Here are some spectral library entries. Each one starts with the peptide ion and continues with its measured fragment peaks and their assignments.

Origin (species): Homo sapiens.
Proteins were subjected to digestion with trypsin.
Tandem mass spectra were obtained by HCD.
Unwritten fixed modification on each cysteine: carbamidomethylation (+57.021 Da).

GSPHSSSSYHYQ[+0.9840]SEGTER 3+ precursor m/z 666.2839
1. 110.0722|100 = immonium H
2. 970.4161|85 = y8+
3. 618.2654|82 = y16+++
4. 809.8376|81 = y14++
5. 660.2792|55
6. 878.3668|46 = y15++
7. 235.1203|46 = internal PH
8. 807.3518|43 = y7+
9. 586.2499|36 = y15+++ M+1
10. 602.2971|36
11. 678.3069|35 = y6+
12. 585.9155|29 = y15+++
13. 872.3521|28 = b9-H2O+
14. 766.3190|27 = y13++
15. 554.2396|23 = y9++
16. 136.0763|20 = immonium Y
17. 175.1196|20 = y1+
18. 612.5963|19
19. 502.2663|19
20. 502.7669|19
21. 129.1027|18
22. 890.3652|17 = b9+
23. 159.0768|17 = internal GT
24. 654.6121|16
25. 612.2634|15
26. 514.2165|15 = b10++
27. 302.7183|15
28. 648.2562|15
29. 505.2110|14 = b10-H2O++
30. 926.8943|14 = y16++
31. 244.1306|14
32. 207.1244|13 = internal PH-CO
33. 800.8322|13 = y14-H2O++
34. 147.1133|9
35. 379.1738|8 = b4+
36. 589.2420|8
37. 438.2371|8
38. 869.3621|8 = y15-H2O++
39. 840.3874|8
40. 462.2313|8 = y4+
Conf.: 99%

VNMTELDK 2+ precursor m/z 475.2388
1. 850.4024|100 = y7+
2. 147.1136|96 = y1+
3. 736.3585|90 = y6+
4. 129.1031|87 = y1-H2O+
5. 605.3177|70 = y5+
6. 214.1198|68 = b2+
7. 130.0871|67 = y1-NH3+
8. 833.3757|50 = y7-NH3+
9. 262.1411|49 = y2+
10. 136.0764|43
11. 504.2696|37 = y4+
12. 375.2254|36 = y3+
13. 104.0538|36 = immonium M
14. 169.0981|34
15. 146.0642|33
16. 197.0933|32 = b2-NH3+
17. 110.0722|29
18. 102.0560|25 = immonium E
19. 494.1844|23
20. 201.1245|23 = internal LD-CO
21. 357.2512|22
22. 425.7180|19
23. 186.1248|19 = a2+
24. 120.0817|18
25. 183.1139|18
26. 143.1187|18
27. 175.1198|18
28. 231.0990|17 = internal TE
29. 229.1194|17 = internal LD
30. 174.0593|17
31. 592.1618|16
32. 466.1823|15
33. 251.1039|14
34. 486.2592|14 = y4-H2O+
35. 229.1709|13
36. 396.1531|13
37. 362.1391|12 = internal MTE
38. 127.0874|12
39. 344.1287|12 = internal MTE-H2O
40. 247.1305|12
Conf.: 99%

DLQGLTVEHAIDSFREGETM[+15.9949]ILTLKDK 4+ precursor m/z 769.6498
1. 907.1349|100 = y24+++
2. 944.1486|63
3. 1037.4858|40
4. 229.1180|37 = b2+
5. 708.3674|34
6. 708.6146|33
7. 850.4332|31 = y22+++
8. 1150.5687|27
9. 949.8204|25 = y25+++
10. 604.3654|23 = y5+
11. 809.3753|19
12. 885.8027|18
13. 635.3189|16
14. 892.4636|16 = y15++
15. 922.4617|16
16. 1006.5247|16 = y17++
17. 1042.0334|14 = y18++
18. 1269.6302|14
19. 1025.5122|14
20. 1354.6598|14
21. 938.4808|13
22. 361.2221|13
23. 717.4475|13 = y6+
24. 901.1286|13
25. 414.1976|12 = b4+
26. 1006.0296|12
27. 708.1146|12
28. 1110.5670|11 = y19++
29. 949.9728|11 = y16++
30. 262.1392|11 = y2+
31. 242.1494|11 = internal LQ
32. 943.8189|11
33. 922.8087|11
34. 246.1442|10
35. 888.1292|10 = y23+++
36. 829.4359|10
37. 389.2188|9
38. 1055.5656|9
39. 1123.5281|9 = b20++
40. 740.7167|8 = y19+++
Conf.: 99%

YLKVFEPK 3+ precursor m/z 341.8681
1. 136.0761|100 = immonium Y
2. 129.1027|74 = y1-H2O+
3. 244.1661|69 = y2+
4. 619.3457|33 = y5+
5. 249.1602|22 = a2+
6. 120.0813|19 = immonium F
7. 119.0498|19
8. 355.1979|17 = y3-H2O+
9. 520.2778|16 = y4+
10. 147.1132|15 = y1+
11. 147.0445|14
12. 226.1562|13 = y2-H2O+
13. 242.1864|11 = internal LK
14. 159.0658|11
15. 301.1403|8
16. 130.0865|7 = y1-NH3+
17. 430.7668|7 = y7++
18. 175.1192|7
19. 617.3662|6
20. 347.2437|5
21. 258.1447|3
22. 747.4386|3 = y6+
23. 487.2946|3 = b4-NH3+
24. 211.1437|3
25. 585.3641|3
26. 209.1292|3
27. 183.1502|3
28. 189.0020|2
29. 247.1451|2 = internal VF
30. 436.2779|2
31. 197.1653|2
32. 227.1389|2 = y2-NH3+
33. 373.2113|2 = y3+
34. 550.3185|2
35. 110.0718|2
36. 601.3391|2 = y5-H2O+
37. 629.3246|2
38. 376.1879|2 = internal VFE
39. 338.1824|2
40. 403.2278|2
Conf.: 99%

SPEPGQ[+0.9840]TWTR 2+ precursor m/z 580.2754
1. 846.4149|100 = y7+
2. 185.0931|40 = b2+
3. 157.0980|32 = a2+
4. 423.7110|24 = y7++
5. 314.1362|20 = b3+
6. 102.0559|18 = immonium E
7. 975.4585|14 = y8+
8. 749.3622|14 = y6+
9. 227.1039|14 = internal PE
10. 563.2971|11 = y4+
11. 296.1258|8 = b3-H2O+
12. 199.1089|8 = internal PE-CO
13. 175.1199|6 = y1+
14. 462.2487|5 = y3+
15. 187.1087|4
16. 209.0932|4 = internal PE-H2O
17. 957.4473|4 = y8-H2O+
18. 276.1682|4 = y2+
19. 187.0724|4 = internal GQ[+0.9840]
20. 136.0766|4
21. 286.1409|3 = a3+
22. 536.7595|3 = y9++
23. 167.0825|3 = b2-H2O+
24. 692.3399|3 = y5+
25. 155.0823|3 = internal PG
26. 129.1031|3
27. 251.1041|2
28. 713.4214|2
29. 110.0722|2
30. 829.3898|2 = y7-NH3+
31. 147.1136|2
32. 127.0874|2 = internal PG-CO
33. 120.0817|2
34. 251.1515|2
35. 181.0981|2
36. 284.1255|2 = internal EPG
37. 278.1149|1
38. 414.7057|1 = y7-H2O++
39. 159.0773|1 = internal GQ[+0.9840]-CO
40. 731.3510|1 = y6-H2O+
Conf.: 99%